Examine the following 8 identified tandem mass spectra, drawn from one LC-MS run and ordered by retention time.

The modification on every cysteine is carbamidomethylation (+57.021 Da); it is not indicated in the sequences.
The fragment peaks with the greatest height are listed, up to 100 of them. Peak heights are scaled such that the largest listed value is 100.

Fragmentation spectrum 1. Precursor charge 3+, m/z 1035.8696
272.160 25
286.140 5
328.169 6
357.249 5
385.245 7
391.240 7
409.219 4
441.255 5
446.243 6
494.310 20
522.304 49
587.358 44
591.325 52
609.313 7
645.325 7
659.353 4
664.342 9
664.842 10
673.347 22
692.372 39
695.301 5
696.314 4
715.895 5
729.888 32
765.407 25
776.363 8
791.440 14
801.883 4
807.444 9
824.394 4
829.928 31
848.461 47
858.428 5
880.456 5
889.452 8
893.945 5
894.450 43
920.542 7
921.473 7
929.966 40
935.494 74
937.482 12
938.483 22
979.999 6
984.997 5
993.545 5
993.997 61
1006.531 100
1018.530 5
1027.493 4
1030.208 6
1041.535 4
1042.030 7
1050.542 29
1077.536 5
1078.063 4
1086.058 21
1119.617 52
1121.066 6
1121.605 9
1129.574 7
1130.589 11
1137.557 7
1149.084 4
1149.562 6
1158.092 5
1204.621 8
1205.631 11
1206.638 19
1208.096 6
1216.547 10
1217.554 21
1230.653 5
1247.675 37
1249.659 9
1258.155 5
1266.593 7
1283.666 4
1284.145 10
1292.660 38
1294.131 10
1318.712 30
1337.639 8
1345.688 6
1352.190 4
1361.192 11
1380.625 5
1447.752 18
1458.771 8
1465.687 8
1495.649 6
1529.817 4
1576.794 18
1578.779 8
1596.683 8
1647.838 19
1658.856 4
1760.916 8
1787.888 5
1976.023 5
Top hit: SLAIHPATTTHSQLAEEAQLASGVTPGYVR (confidence 0.99)
Measured neutral mass: 3104.587 Da
Interpreted peaks: {"591.325": "y5", "692.372": "y6", "848.461": "y8", "935.494": "y9", "1006.531": "y10", "1119.617": "y11", "1247.675": "y12", "1318.712": "y13", "1447.752": "y14", "1576.794": "y15", "1647.838": "y16", "1760.916": "y17", "1976.023": "y19", "1292.660": "y25 2+", "1361.192": "y26 2+", "272.160": "b3", "385.245": "b4", "522.304": "b5", "791.440": "b8", "993.545": "b10", "1130.589": "b11", "609.313": "b12 2+", "1345.688": "b13", "673.347": "b13 2+", "1458.771": "b14", "729.888": "b14 2+", "1529.817": "b15", "765.407": "b15 2+", "1658.856": "b16", "829.928": "b16 2+", "1787.888": "b17", "894.450": "b17 2+", "929.966": "b18 2+", "993.997": "b19 2+", "1050.542": "b20 2+", "1086.058": "b21 2+", "1129.574": "b22 2+", "1158.092": "b23 2+", "1230.653": "y12-NH3", "979.999": "y19-NH3 2+", "1284.145": "y25-NH3 2+", "664.342": "b13-H2O 2+", "984.997": "b19-H2O 2+", "1041.535": "b20-H2O 2+", "1042.030": "b20-NH3 2+", "1077.536": "b21-NH3 2+", "1121.066": "b22-NH3 2+", "1149.084": "b23-H2O 2+", "1149.562": "b23-NH3 2+", "357.249": "a4", "494.310": "a5", "664.842": "b13-H2O 2+ isotope"}

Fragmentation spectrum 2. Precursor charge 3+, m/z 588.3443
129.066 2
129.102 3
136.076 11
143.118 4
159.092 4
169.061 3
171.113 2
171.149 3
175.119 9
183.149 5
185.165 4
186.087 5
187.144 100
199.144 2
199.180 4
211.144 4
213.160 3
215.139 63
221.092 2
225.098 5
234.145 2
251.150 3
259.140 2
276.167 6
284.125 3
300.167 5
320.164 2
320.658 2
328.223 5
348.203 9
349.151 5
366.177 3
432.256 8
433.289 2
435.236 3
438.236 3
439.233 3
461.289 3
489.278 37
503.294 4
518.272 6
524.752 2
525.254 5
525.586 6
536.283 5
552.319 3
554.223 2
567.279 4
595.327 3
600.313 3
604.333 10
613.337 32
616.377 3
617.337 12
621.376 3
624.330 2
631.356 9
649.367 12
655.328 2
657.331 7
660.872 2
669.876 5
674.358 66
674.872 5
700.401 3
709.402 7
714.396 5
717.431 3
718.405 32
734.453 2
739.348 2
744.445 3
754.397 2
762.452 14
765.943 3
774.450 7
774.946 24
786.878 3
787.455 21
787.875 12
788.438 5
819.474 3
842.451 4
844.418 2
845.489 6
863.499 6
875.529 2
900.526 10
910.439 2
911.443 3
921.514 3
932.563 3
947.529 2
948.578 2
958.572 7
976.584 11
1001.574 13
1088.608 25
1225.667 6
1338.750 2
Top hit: TLIPLHSTLIGQGGVTR (confidence 0.99)
Measured neutral mass: 1762.011 Da
Interpreted peaks: {"175.119": "y1", "276.167": "y2", "432.256": "y4", "489.278": "y5", "617.337": "y6", "674.358": "y7", "900.526": "y9", "1001.574": "y10", "1088.608": "y11", "1225.667": "y12", "613.337": "y12 2+", "1338.750": "y13", "669.876": "y13 2+", "718.405": "y14 2+", "774.946": "y15 2+", "215.139": "b2", "328.223": "b3", "762.452": "b7", "863.499": "b8", "976.584": "b9", "259.140": "y2-NH3", "600.313": "y6-NH3", "300.167": "y6-H2O 2+", "657.331": "y7-NH3", "604.333": "y12-H2O 2+", "660.872": "y13-H2O 2+", "709.402": "y14-H2O 2+", "765.943": "y15-H2O 2+", "845.489": "b8-H2O", "958.572": "b9-H2O", "187.144": "a2", "734.453": "a7", "143.118": "internal IG-CO", "171.113": "internal IG", "183.149": "internal IP-CO", "186.087": "internal GQ", "211.144": "internal IP", "225.098": "internal HS", "251.150": "internal LH", "348.203": "internal PLH", "435.236": "internal PLHS", "439.233": "internal LHST", "461.289": "internal IPLH", "536.283": "internal PLHST", "649.367": "internal PLHSTL"}

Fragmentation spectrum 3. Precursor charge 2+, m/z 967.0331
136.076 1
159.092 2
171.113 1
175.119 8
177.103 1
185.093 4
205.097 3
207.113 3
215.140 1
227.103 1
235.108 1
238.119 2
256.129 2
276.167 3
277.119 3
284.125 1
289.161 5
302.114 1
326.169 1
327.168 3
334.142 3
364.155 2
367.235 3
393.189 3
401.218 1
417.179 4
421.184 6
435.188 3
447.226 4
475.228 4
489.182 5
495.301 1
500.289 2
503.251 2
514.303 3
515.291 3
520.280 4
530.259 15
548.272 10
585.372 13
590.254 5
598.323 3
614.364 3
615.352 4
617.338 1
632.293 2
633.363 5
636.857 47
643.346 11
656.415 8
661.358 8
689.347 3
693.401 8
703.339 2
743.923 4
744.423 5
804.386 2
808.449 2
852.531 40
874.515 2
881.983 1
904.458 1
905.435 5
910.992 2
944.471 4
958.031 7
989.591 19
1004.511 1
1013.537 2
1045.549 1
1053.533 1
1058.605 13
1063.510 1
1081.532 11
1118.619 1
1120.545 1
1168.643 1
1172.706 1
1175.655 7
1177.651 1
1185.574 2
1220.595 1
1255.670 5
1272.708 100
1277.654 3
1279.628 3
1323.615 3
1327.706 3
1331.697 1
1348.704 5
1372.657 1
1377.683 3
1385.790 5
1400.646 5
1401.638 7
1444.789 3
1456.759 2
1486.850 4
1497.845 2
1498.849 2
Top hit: LGFETLPGEHPVAPLVTR (confidence 0.99)
Measured neutral mass: 1932.052 Da
Interpreted peaks: {"175.119": "y1", "276.167": "y2", "585.372": "y5", "656.415": "y6", "852.531": "y8", "989.591": "y9", "495.301": "y9 2+", "1175.655": "y11", "1272.708": "y12", "636.857": "y12 2+", "1385.790": "y13", "693.401": "y13 2+", "1486.850": "y14", "743.923": "y14 2+", "808.449": "y15 2+", "881.983": "y16 2+", "171.113": "b2", "447.226": "b4", "548.272": "b5", "661.358": "b6", "944.471": "b9", "1081.532": "b10", "1277.654": "b12", "1348.704": "b13", "1255.670": "y12-NH3", "530.259": "b5-H2O", "643.346": "b6-H2O", "520.280": "a5", "633.363": "a6", "1053.533": "a10", "958.031": "precursor-H2O 2+", "177.103": "internal GF-CO", "205.097": "internal GF", "215.140": "internal TL", "277.119": "internal FE", "284.125": "internal PGE", "334.142": "internal GFE", "421.184": "internal PGEH", "435.188": "internal GFET", "744.423": "y14 2+ isotope"}

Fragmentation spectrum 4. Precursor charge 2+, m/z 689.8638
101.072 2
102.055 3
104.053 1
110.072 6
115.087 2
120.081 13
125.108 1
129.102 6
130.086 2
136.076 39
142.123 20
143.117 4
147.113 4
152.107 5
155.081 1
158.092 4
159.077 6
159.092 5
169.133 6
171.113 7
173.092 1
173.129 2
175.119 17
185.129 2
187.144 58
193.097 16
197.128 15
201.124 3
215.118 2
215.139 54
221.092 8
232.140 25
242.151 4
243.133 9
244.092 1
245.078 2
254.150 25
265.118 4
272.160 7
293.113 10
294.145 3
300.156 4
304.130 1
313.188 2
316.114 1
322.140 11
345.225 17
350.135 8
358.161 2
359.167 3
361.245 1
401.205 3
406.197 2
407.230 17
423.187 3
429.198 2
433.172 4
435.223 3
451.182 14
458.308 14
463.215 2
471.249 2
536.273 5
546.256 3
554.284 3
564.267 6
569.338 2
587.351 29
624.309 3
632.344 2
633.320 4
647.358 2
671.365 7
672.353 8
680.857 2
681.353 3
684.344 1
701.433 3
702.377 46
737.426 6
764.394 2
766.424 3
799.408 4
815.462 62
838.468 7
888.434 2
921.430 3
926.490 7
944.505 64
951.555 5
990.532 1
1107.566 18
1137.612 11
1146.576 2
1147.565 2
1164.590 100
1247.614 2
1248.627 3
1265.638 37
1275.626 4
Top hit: ITGYELDEIIGR (confidence 0.99)
Measured neutral mass: 1377.713 Da
Interpreted peaks: {"175.119": "y1", "232.140": "y2", "345.225": "y3", "458.308": "y4", "587.351": "y5", "702.377": "y6", "815.462": "y7", "944.505": "y8", "1107.566": "y9", "554.284": "y9 2+", "1164.590": "y10", "1265.638": "y11", "633.320": "y11 2+", "215.139": "b2", "272.160": "b3", "435.223": "b4", "564.267": "b5", "158.092": "y1-NH3", "569.338": "y5-H2O", "926.490": "y8-H2O", "1146.576": "y10-H2O", "197.128": "b2-H2O", "254.150": "b3-H2O", "546.256": "b5-H2O", "187.144": "a2", "407.230": "a4", "536.273": "a5", "680.857": "precursor-H2O 2+", "681.353": "precursor-NH3 2+", "143.117": "internal IG-CO", "159.077": "internal TG", "171.113": "internal IG", "193.097": "internal GY-CO", "221.092": "internal GY", "243.133": "internal EL", "245.078": "internal DE", "265.118": "internal YE-CO", "293.113": "internal YE", "304.130": "internal TGY-H2O", "322.140": "internal TGY", "350.135": "internal GYE", "358.161": "internal ELD", "406.197": "internal YEL", "451.182": "internal TGYE", "102.055": "immonium E", "136.076": "immonium Y"}

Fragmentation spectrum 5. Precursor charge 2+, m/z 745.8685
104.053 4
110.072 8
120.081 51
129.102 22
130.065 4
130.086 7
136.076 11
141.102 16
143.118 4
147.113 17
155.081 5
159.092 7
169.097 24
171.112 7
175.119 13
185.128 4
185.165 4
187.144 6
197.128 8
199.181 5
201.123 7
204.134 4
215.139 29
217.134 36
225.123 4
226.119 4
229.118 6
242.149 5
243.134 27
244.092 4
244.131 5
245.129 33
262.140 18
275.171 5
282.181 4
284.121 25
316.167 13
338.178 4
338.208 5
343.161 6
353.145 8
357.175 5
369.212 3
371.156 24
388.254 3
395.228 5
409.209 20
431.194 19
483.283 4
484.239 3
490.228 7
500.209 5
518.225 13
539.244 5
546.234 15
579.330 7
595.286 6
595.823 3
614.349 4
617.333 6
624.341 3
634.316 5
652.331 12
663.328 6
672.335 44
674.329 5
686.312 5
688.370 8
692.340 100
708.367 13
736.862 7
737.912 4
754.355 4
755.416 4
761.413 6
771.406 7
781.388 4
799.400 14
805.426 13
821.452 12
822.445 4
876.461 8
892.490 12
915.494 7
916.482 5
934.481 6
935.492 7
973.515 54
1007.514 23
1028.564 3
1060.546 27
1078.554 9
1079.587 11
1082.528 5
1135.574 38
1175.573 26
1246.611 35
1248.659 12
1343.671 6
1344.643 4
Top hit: FPADSPALPWFDK (confidence 0.99)
Measured neutral mass: 1489.722 Da
Interpreted peaks: {"147.113": "y1", "262.140": "y2", "409.209": "y3", "595.286": "y4", "692.340": "y5", "805.426": "y6", "876.461": "y7", "973.515": "y8", "1060.546": "y9", "1175.573": "y10", "1246.611": "y11", "1343.671": "y12", "672.335": "y12 2+", "245.129": "b2", "316.167": "b3", "431.194": "b4", "518.225": "b5", "686.312": "b7", "799.400": "b8", "1082.528": "b10", "129.102": "y1-H2O", "130.086": "y1-NH3", "244.131": "y2-H2O", "674.329": "y5-H2O", "663.328": "y12-H2O 2+", "500.209": "b5-H2O", "781.388": "b8-H2O", "217.134": "a2", "490.228": "a5", "771.406": "a8", "736.862": "precursor-H2O 2+", "141.102": "internal PA-CO", "169.097": "internal PA", "185.128": "internal AL", "282.181": "internal PAL", "369.212": "internal SPAL", "371.156": "internal PADS", "539.244": "internal PADSPA", "546.234": "internal PWFD", "120.081": "immonium F", "159.092": "immonium W"}
Probable co-eluting peptide: ELLGADALEQLYR [z=2] - y1 175.119, b2 243.134, y4 579.330, y5 708.367, y6 821.452, y7 892.490, y8 1007.514, y9 1078.554, y10 1135.574, y11 1248.659

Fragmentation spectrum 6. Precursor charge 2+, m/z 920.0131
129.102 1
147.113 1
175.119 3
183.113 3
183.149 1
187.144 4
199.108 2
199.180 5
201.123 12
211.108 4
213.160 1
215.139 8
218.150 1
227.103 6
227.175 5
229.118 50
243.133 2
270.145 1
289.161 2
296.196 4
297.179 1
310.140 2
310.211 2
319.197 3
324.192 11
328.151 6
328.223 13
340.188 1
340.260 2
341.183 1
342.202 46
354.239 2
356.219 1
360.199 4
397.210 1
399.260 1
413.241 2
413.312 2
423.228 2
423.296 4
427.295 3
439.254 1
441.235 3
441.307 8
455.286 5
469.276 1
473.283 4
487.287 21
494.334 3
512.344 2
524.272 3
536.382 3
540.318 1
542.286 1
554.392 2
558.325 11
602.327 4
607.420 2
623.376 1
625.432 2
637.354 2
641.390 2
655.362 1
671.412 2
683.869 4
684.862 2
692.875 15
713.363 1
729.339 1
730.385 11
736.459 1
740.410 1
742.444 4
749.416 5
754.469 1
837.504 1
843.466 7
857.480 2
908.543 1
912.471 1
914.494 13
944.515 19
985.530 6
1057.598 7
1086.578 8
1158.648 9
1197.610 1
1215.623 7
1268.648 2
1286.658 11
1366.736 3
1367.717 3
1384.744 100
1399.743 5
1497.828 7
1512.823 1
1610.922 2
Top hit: EVILPETITIQELANR (confidence 0.99)
Measured neutral mass: 1838.012 Da
Interpreted peaks: {"175.119": "y1", "289.161": "y2", "360.199": "y3", "473.283": "y4", "602.327": "y5", "730.385": "y6", "843.466": "y7", "944.515": "y8", "1057.598": "y9", "1158.648": "y10", "1384.744": "y12", "692.875": "y12 2+", "1497.828": "y13", "749.416": "y13 2+", "1610.922": "y14", "229.118": "b2", "342.202": "b3", "455.286": "b4", "1366.736": "b12", "713.363": "y6-NH3", "1367.717": "y12-NH3", "683.869": "y12-H2O 2+", "740.410": "y13-H2O 2+", "211.108": "b2-H2O", "324.192": "b3-H2O", "201.123": "a2", "199.108": "internal PE-CO", "199.180": "internal IL-CO", "213.160": "internal VI", "227.103": "internal PE", "227.175": "internal IL", "243.133": "internal EL", "310.140": "internal PET-H2O", "328.151": "internal PET", "340.188": "internal LPE", "423.296": "internal VILP", "441.235": "internal LPET", "542.286": "internal PETIT", "655.362": "internal PETITI"}
Probable co-eluting peptide: TILLLAETAGDAIAPATAK [z=2] - y1 147.113, b2 215.139, y2 218.150, y3 319.197, b3 328.223, b4 441.307, y5 487.287, b5 554.392, y6 558.325, b6 625.432, y7 671.412, y8 742.444, b7 754.469, y10 914.494, y11 985.530, y12 1086.578, y13 1215.623, y14 1286.658, y15 1399.743, y16 1512.823

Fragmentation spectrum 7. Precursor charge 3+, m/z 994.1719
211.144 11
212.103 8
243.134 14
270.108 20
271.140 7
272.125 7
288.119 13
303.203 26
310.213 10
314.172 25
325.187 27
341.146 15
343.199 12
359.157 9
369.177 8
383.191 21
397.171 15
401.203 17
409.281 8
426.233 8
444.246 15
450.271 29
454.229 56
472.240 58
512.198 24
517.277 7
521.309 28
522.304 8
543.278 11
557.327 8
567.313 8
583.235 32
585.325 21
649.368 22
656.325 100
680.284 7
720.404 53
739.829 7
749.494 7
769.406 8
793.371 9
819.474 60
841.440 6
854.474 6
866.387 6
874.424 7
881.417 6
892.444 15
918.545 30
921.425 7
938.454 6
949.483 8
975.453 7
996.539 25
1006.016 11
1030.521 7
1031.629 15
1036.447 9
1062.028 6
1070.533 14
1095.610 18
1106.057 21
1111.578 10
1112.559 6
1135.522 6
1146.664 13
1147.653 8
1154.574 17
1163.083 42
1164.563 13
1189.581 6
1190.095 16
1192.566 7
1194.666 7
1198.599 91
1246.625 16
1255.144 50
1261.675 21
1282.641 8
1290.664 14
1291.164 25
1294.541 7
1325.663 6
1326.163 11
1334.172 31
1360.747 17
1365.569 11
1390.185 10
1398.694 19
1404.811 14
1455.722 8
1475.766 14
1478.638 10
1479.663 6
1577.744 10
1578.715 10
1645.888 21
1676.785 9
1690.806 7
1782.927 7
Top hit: ALESAIANAENNHGLDVDDLVVAQAFVGK (confidence 0.99)
Measured neutral mass: 2979.494 Da
Interpreted peaks: {"303.203": "y3", "450.271": "y4", "521.309": "y5", "649.368": "y6", "325.187": "y6 2+", "720.404": "y7", "819.474": "y8", "918.545": "y9", "1031.629": "y10", "1146.664": "y11", "1261.675": "y12", "1360.747": "y13", "1475.766": "y14", "1645.888": "y16", "1782.927": "y17", "1006.016": "y19 2+", "1070.533": "y20 2+", "1106.057": "y21 2+", "1163.083": "y22 2+", "1198.599": "y23 2+", "1255.144": "y24 2+", "1290.664": "y25 2+", "1334.172": "y26 2+", "1398.694": "y27 2+", "314.172": "b3", "401.203": "b4", "472.240": "b5", "585.325": "b6", "841.440": "b9", "975.453": "b19 2+", "1062.028": "y20-NH3 2+", "1154.574": "y22-NH3 2+", "1189.581": "y23-H2O 2+", "1190.095": "y23-NH3 2+", "1246.625": "y24-NH3 2+", "1325.663": "y26-NH3 2+", "1390.185": "y27-NH3 2+", "383.191": "b4-H2O", "454.229": "b5-H2O", "567.313": "b6-H2O", "444.246": "a5", "557.327": "a6", "243.134": "internal LE", "270.108": "internal ESA-H2O", "271.140": "internal AQA", "288.119": "internal ESA", "343.199": "internal SAIA", "1291.164": "y25 2+ isotope", "1326.163": "y26-NH3 2+ isotope"}

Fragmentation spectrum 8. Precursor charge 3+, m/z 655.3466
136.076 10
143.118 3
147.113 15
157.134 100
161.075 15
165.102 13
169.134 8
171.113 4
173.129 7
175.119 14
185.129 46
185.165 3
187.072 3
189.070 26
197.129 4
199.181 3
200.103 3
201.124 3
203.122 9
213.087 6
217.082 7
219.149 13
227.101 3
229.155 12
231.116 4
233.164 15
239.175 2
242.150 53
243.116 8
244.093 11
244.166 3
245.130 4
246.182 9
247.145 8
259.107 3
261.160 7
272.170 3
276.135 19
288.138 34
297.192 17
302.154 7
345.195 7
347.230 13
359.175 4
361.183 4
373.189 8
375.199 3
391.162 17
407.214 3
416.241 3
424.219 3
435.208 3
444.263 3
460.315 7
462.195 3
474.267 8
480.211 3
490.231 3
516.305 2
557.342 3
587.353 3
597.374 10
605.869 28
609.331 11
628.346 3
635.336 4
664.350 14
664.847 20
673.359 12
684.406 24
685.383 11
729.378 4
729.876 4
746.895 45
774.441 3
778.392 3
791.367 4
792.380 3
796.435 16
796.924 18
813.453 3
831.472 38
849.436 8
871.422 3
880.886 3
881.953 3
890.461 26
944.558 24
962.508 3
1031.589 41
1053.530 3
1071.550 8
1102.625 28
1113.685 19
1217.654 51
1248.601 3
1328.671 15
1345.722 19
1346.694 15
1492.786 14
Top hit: ALGMVFQDASLFSHLTVK (confidence 0.99)
Measured neutral mass: 1963.018 Da
Interpreted peaks: {"147.113": "y1", "246.182": "y2", "347.230": "y3", "460.315": "y4", "597.374": "y5", "684.406": "y6", "831.472": "y7", "416.241": "y7 2+", "944.558": "y8", "1031.589": "y9", "516.305": "y9 2+", "1102.625": "y10", "1217.654": "y11", "609.331": "y11 2+", "1345.722": "y12", "673.359": "y12 2+", "1492.786": "y13", "746.895": "y13 2+", "796.435": "y14 2+", "890.461": "y16 2+", "185.129": "b2", "242.150": "b3", "373.189": "b4", "229.155": "y2-NH3", "813.453": "y7-H2O", "1328.671": "y12-NH3", "664.350": "y12-H2O 2+", "664.847": "y12-NH3 2+", "881.953": "y16-NH3 2+", "729.378": "b7-H2O", "157.134": "a2", "345.195": "a4", "143.118": "internal LG-CO", "161.075": "internal GM-CO", "171.113": "internal LG", "173.129": "internal SL-CO", "187.072": "internal DA", "189.070": "internal GM", "201.124": "internal SL", "203.122": "internal MV-CO", "219.149": "internal VF-CO", "231.116": "internal MV", "233.164": "internal LF-CO", "244.093": "internal QD", "247.145": "internal VF", "261.160": "internal LF", "276.135": "internal FQ", "288.138": "internal GMV", "302.154": "internal LGM", "391.162": "internal FQD", "435.208": "internal GMVF", "490.231": "internal VFQD"}

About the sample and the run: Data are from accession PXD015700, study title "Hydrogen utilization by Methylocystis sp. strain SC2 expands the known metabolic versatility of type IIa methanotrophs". The sample was prepared from Methylocystis hydrogenophila. Sample details: strain: SC2; material: cells. Digestion of the proteins employed trypsin. Which instrument? Q Exactive.